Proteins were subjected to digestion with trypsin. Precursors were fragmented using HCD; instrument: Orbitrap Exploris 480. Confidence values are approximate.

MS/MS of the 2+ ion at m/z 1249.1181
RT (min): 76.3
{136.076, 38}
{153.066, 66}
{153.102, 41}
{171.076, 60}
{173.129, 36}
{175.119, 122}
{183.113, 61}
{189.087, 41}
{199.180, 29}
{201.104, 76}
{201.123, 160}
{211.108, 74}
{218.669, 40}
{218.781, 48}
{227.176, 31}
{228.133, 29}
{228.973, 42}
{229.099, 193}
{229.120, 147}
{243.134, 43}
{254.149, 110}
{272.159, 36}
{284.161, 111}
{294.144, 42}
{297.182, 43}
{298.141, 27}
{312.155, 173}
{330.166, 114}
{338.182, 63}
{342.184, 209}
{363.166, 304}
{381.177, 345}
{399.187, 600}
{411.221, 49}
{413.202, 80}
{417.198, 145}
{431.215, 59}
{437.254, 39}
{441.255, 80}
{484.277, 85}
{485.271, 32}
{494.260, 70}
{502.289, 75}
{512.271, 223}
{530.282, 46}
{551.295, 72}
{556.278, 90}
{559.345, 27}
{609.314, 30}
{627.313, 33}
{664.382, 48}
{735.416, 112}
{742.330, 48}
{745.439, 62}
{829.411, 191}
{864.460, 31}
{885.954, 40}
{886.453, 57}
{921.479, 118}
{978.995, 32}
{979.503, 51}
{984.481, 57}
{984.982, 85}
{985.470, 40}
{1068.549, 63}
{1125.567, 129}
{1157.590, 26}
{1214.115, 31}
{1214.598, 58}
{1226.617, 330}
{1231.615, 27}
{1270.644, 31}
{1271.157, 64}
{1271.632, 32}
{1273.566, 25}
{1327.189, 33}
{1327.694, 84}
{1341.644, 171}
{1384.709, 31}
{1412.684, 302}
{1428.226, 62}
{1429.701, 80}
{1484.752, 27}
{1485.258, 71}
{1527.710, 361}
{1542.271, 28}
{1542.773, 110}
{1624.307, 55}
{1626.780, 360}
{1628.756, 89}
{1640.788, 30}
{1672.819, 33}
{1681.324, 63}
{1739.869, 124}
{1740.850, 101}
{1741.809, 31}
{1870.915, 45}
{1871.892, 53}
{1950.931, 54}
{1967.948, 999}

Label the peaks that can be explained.
- y1+ +R, 175.119
- y2+ +Y, 338.182
- y3+ +V, 437.254
- y4+ +N, 551.295
- y5+ +I, 664.382
- y6+ +A, 735.416
- y7+ +E, 864.460
- y8+ +G, 921.479
- y9+ +F, 1068.549
- y10+ +G, 1125.567
- y11+ +T, 1226.617
- y12+ +D, 1341.644
- y13+ +A, 1412.684
- y14+ +D, 1527.710
- y15+ +V, 1626.780
- y16+ +I, 1739.869
- y17+ +M, 1870.915
- y18+ +P, 1967.948
- y18++, 984.481
- b2+ +EV, 229.120
- b3+ +T, 330.166
- b4+ +S, 417.198
- b5+ +I, 530.282
- b12+, 1271.632
- b14+ +TG, 1429.701
- y18-NH3+, 1950.931
- b2-H2O+, 211.108
- b3-H2O+, 312.155
- b4-H2O+, 399.187
- b5-H2O+, 512.271
- a2+, 201.123
- a5+, 502.289
- internal-TS-H2O, 171.076
- internal-TS, 189.087
- internal-PM-CO, 201.104
- internal-IN, 228.133
- internal-PM, 229.099
- internal-IPM, 342.184
- internal-TGFG, 363.166
- internal-PMIV, 441.255
- internal-PMIVD, 556.278
- internal-PMIVDA, 627.313
- Y immonium, 136.076
- y18++ iso1, 984.982

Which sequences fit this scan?
* EVTSIPMIVDADTGFGEAINVYR (firm)

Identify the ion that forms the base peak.
The annotation at m/z 1967.948 is y18+, which stands for the last 18 residues (PMIVDADTGFGEAINVYR), charge 1+.

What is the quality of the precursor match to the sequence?
Theory gives m/z 1249.1176; the error is then +0.4 ppm.

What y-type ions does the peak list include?
y1, y2, y3, y4, y5, y6, y7, y8, y9, y10, y11, y12, y13, y14, y15, y16, y17 and y18.